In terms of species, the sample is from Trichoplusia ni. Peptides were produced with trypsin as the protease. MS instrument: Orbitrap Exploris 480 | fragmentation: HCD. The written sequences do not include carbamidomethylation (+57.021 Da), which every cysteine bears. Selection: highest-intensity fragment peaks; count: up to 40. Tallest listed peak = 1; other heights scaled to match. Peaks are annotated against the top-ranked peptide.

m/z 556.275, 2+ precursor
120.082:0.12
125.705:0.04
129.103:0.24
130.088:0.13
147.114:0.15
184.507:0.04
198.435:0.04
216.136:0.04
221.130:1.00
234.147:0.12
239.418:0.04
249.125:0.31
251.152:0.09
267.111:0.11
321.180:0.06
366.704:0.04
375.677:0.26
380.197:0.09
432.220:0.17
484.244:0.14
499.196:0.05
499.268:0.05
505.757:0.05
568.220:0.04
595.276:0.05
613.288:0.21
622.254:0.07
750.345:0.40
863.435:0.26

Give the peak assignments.
147.11 = y1, 234.15 = y2, 321.18 = y3, 484.24 = y4, 613.29 = y5, 750.35 = y6, 375.68 = y6++, 863.44 = y7, 432.22 = y7++, 505.76 = y8++, 249.13 = b2, 499.27 = b4, 129.10 = y1-H2O, 130.09 = y1-NH3, 216.14 = y2-H2O, 595.28 = y5-H2O, 221.13 = a2, 251.15 = int LH, 267.11 = int HE, 380.20 = int LHE, 120.08 = immonium F

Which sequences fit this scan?
TFLHEYSSK
Reliability: very high